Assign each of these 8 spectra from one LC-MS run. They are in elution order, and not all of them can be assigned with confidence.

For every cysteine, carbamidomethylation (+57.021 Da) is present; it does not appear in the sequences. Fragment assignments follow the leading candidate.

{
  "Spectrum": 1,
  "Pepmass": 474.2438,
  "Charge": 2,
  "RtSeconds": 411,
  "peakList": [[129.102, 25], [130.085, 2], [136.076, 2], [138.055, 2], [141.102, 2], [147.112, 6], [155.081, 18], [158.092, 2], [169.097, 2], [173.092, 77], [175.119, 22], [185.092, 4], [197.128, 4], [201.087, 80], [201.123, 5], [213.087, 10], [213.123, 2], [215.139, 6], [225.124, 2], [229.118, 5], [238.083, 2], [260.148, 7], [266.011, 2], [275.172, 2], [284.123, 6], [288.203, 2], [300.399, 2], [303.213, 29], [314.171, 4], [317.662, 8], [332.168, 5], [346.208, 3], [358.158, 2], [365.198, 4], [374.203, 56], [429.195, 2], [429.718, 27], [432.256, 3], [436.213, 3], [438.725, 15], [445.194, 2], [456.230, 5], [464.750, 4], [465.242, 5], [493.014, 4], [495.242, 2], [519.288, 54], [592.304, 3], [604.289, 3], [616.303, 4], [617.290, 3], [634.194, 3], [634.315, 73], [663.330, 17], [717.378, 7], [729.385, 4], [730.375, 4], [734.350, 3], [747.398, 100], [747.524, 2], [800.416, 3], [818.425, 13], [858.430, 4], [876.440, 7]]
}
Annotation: 175.119 is y1, 303.213 is y2, 432.256 is y3, 519.288 is y4, 260.148 is y4(2+), 634.315 is y5, 317.662 is y5(2+), 747.398 is y6, 374.203 is y6(2+), 876.440 is y7, 438.725 is y7(2+), 201.087 is b2, 314.171 is b3, 429.195 is b4, 158.092 is y1-17, 616.303 is y5-18, 617.290 is y5-17, 729.385 is y6-18, 730.375 is y6-17, 365.198 is y6-18(2+), 858.430 is y7-18, 429.718 is y7-18(2+), 173.092 is a2, 465.242 is prec-18(2+), 201.123 is internal LD-28, 229.118 is internal LD, 358.158 is internal ELD, 445.194 is internal ELDS
Ranked matches:
- AELDSEKR | almost certain, 99%

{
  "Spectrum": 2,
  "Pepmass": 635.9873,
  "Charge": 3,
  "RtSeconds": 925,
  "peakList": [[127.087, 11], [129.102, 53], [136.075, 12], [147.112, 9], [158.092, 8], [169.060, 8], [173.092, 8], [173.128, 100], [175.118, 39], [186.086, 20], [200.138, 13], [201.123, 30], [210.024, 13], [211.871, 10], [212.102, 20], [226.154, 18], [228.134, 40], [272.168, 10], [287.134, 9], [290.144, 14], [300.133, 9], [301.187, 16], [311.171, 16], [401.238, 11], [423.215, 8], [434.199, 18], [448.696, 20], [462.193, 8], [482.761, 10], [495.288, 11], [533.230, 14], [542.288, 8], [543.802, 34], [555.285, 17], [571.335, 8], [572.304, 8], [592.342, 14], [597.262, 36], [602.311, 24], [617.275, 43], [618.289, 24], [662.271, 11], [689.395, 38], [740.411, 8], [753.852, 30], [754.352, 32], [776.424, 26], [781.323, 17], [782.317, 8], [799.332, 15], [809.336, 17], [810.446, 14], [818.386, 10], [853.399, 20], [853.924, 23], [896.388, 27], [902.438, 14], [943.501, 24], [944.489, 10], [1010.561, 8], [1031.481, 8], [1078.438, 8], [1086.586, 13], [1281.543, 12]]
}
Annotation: 175.118 is y1, 290.144 is y2, 434.199 is y4, 597.262 is y5, 799.332 is y6, 896.388 is y7, 448.696 is y7(2+), 1281.543 is y12, 753.852 is y14(2+), 201.123 is b2, 1010.561 is b11, 158.092 is y1-17, 781.323 is y6-18, 782.317 is y6-17, 173.128 is a2, 136.075 is Imm-Y, 754.352 is y14(2+) M+1
Ranked matches:
- TVAKPKGPSGSPW[Oxidation]YGSDR | more likely than not, 75%

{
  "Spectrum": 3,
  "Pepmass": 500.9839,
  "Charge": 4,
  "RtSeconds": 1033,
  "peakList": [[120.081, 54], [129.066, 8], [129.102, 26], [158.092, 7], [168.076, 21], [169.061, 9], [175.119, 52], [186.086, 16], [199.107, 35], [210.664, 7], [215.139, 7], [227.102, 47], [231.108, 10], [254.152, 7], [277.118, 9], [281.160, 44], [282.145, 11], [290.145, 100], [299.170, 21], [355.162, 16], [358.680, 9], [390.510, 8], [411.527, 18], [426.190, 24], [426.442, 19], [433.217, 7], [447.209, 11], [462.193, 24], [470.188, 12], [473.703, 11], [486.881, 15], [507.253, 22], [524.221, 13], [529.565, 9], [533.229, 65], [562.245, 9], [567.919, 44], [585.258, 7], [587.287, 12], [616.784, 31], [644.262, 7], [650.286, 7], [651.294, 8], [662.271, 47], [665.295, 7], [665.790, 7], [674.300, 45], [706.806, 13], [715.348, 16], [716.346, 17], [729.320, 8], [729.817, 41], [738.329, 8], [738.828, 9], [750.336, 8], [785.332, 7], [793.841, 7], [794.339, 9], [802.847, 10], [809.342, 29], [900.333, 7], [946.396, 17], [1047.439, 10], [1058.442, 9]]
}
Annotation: 175.119 is y1, 290.145 is y2, 462.193 is y4, 533.229 is y5, 662.271 is y6, 809.342 is y7, 946.396 is y8, 473.703 is y8(2+), 1047.439 is y9, 524.221 is y9(2+), 616.784 is y11(2+), 411.527 is y11(3+), 674.300 is y12(2+), 738.329 is y13(2+), 802.847 is y14(2+), 567.919 is y15(3+), 426.190 is y15(4+), 186.086 is b2, 299.170 is b3, 644.262 is y6-18, 665.295 is y12-18(2+), 665.790 is y12-17(2+), 729.320 is y13-18(2+), 729.817 is y13-17(2+), 793.841 is y14-18(2+), 794.339 is y14-17(2+), 168.076 is b2-18, 169.061 is b2-17, 281.160 is b3-18, 282.145 is b3-17, 507.253 is b5-18, 750.336 is b7-18, 587.287 is b11-18(2+), 158.092 is a2, 129.066 is internal AG, 199.107 is internal PE-28, 227.102 is internal PE, 277.118 is internal FE, 355.162 is internal PEQ, 470.188 is internal PEQN[Deamidated], 120.081 is Imm-F, 426.442 is y15(4+) M+1, 738.828 is y13(2+) M+1
Ranked matches:
- QGLPEQN[Deamidated]GKTHFEAGDDR picked at isotope +1 | highly likely, 90%

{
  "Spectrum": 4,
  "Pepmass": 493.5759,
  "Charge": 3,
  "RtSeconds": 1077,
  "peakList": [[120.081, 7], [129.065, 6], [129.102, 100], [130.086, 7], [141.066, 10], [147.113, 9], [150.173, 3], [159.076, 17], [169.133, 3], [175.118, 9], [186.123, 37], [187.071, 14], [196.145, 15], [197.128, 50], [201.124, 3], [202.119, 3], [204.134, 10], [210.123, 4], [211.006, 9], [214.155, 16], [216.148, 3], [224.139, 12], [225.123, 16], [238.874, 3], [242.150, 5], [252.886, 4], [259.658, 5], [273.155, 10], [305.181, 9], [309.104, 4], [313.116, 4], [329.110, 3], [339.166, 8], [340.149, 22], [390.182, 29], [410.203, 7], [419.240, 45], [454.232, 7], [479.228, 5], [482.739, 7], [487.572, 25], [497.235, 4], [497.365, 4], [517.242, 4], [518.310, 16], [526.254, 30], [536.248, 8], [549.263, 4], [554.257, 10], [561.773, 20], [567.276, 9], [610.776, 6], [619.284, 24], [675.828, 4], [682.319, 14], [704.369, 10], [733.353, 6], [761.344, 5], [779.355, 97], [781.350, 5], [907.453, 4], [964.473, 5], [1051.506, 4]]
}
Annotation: 147.113 is y1, 204.134 is y2, 305.181 is y3, 567.276 is y5, 779.355 is y7, 390.182 is y7(2+), 907.453 is y8, 454.232 is y8(2+), 964.473 is y9, 482.739 is y9(2+), 1051.506 is y10, 526.254 is y10(2+), 561.773 is y11(2+), 619.284 is y12(2+), 675.828 is y13(2+), 242.150 is b2, 129.102 is y1-18, 130.086 is y1-17, 186.123 is y2-18, 549.263 is y5-18, 761.344 is y7-18, 517.242 is y10-18(2+), 610.776 is y12-17(2+), 224.139 is b2-18, 225.123 is b2-17, 339.166 is b3-18, 340.149 is b3-17, 410.203 is b4-18, 497.235 is b5-18, 554.257 is b6-18, 214.155 is a2, 487.572 is prec-18(3+), 141.066 is internal AS-18, 159.076 is internal AS, 187.071 is internal DA, 273.155 is internal SGK, 120.081 is Imm-F
Ranked matches:
- QLDASGKPDS[Formyl]FTGK | highly likely, 85%

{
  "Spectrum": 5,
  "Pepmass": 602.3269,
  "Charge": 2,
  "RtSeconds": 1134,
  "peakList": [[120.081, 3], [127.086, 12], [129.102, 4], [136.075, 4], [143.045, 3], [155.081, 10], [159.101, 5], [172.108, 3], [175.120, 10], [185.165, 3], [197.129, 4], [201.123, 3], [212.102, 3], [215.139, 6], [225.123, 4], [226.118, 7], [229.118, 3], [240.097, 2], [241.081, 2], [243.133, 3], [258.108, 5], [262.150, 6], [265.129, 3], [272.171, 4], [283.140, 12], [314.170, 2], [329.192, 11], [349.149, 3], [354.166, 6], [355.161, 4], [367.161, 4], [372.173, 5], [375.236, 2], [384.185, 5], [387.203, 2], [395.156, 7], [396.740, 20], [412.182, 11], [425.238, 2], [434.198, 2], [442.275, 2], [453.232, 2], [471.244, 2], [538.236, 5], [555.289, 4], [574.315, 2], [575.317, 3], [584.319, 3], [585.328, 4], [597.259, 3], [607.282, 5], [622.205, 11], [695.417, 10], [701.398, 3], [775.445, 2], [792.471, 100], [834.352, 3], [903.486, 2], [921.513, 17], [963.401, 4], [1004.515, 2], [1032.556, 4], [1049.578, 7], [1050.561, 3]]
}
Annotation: 175.120 is y1, 272.171 is y2, 329.192 is y3, 442.275 is y4, 695.417 is y6, 792.471 is y7, 396.740 is y7(2+), 921.513 is y8, 1049.578 is y9, 155.081 is b2, 283.140 is b3, 412.182 is b4, 775.445 is y7-17, 265.129 is b3-18, 395.156 is b4-17, 127.086 is a2, 384.185 is a4, 226.118 is internal PQ, 240.097 is internal QE-18, 258.108 is internal QE, 355.161 is internal PQE
Ranked matches:
- GPQEPPK[Formyl]LGPR | highly likely, 90%

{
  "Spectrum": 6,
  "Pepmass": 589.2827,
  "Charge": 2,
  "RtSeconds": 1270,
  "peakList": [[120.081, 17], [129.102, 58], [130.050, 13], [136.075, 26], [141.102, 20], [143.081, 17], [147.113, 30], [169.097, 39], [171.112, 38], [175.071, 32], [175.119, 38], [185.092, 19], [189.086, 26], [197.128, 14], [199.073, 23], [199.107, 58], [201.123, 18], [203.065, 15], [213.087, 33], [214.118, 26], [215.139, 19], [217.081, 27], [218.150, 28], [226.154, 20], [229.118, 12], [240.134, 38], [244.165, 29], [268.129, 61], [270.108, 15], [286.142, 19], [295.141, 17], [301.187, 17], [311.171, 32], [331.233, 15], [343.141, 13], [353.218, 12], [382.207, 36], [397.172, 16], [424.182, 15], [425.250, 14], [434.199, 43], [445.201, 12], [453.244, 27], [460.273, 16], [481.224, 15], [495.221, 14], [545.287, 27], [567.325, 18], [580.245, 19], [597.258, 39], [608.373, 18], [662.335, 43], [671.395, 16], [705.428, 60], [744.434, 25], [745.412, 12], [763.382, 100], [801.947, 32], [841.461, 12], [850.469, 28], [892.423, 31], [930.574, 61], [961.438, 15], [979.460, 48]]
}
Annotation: 147.113 is y1, 218.150 is y2, 331.233 is y3, 460.273 is y4, 662.335 is y6, 763.382 is y7, 892.423 is y8, 979.460 is y9, 199.107 is b2, 286.142 is b3, 129.102 is y1-18, 201.123 is y2-17, 961.438 is y9-18, 481.224 is y9-18(2+), 268.129 is b3-18, 397.172 is b4-18, 171.112 is a2
Ranked matches:
- [Formyl]-AVSETSDELAK | highly likely, 85%

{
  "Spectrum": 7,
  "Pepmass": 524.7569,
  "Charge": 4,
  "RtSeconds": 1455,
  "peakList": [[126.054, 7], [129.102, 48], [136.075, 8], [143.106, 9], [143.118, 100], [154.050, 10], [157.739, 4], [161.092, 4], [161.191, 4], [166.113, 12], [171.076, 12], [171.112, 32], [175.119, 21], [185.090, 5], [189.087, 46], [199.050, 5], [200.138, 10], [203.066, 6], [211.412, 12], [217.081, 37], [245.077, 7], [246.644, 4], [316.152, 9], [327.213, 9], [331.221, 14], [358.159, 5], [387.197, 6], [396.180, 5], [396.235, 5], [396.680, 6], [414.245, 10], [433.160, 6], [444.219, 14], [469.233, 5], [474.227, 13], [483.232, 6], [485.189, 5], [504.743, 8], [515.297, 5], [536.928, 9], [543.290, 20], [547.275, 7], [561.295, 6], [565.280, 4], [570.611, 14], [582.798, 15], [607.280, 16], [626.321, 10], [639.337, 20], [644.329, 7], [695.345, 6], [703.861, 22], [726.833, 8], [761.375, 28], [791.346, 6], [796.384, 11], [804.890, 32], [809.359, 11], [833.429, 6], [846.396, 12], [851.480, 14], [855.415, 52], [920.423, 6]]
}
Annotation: 175.119 is y1, 331.221 is y2, 166.113 is y2(2+), 483.232 is y7(2+), 547.275 is y8(2+), 582.798 is y9(2+), 639.337 is y10(2+), 703.861 is y11(2+), 761.375 is y12(2+), 804.890 is y13(2+), 536.928 is y13(3+), 855.415 is y14(2+), 570.611 is y14(3+), 171.112 is b2, 474.227 is y7-18(2+), 695.345 is y11-17(2+), 796.384 is y13-17(2+), 143.118 is a2, 161.092 is internal TS-28, 171.076 is internal TS-18, 189.087 is internal TS, 200.138 is internal AK, 203.066 is internal SD, 217.081 is internal SE, 245.077 is internal DE, 316.152 is internal VSE, 358.159 is internal DEL, 515.297 is internal LAKW[Oxidation], 136.075 is Imm-Y
Ranked matches:
- AVSETSDELAKW[Oxidation]YGPDRR | more likely than not, 65%
- AVSETSDELAKWYGP[Oxidation]DRR | less likely, 10%
Too few site-determining ions to place the modification firmly.

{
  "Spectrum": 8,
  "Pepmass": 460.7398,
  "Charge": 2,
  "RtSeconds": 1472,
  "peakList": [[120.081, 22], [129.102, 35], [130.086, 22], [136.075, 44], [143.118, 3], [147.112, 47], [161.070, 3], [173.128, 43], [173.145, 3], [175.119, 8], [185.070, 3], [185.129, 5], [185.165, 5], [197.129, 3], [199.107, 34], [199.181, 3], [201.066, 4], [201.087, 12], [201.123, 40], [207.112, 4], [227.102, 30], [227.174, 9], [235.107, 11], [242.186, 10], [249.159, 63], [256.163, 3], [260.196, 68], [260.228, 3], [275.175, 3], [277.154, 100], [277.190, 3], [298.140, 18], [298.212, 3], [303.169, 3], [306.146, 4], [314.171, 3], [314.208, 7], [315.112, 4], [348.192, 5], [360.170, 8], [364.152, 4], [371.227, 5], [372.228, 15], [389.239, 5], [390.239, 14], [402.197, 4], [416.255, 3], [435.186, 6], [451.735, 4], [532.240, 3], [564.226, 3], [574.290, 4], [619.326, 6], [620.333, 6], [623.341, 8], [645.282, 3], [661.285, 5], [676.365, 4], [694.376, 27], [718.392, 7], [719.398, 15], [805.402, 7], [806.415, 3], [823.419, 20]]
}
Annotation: 147.112 is y1, 260.196 is y2, 389.239 is y3, 623.341 is y5, 694.376 is y6, 823.419 is y7, 227.102 is b2, 298.140 is b3, 532.240 is b5, 661.285 is b6, 129.102 is y1-18, 130.086 is y1-17, 242.186 is y2-18, 371.227 is y3-18, 303.169 is y5-18(2+), 676.365 is y6-18, 805.402 is y7-18, 199.107 is a2, 451.735 is prec-18(2+), 306.146 is internal AFS, 364.152 is internal FSE, 435.186 is internal EAFS, 120.081 is Imm-F
Ranked matches:
- PEAFSELK | almost certain, 99%

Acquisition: Source species: Arabidopsis thaliana. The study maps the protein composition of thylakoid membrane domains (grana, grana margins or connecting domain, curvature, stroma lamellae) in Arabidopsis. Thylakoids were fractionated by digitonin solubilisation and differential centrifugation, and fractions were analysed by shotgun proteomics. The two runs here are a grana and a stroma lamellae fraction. Experimental condition: strain: Col-0; genotype: wild type; material: thylakoid grana fraction. The proteins underwent trypsin digestion. Note that the data were acquired on Q Exactive with HCD fragmentation.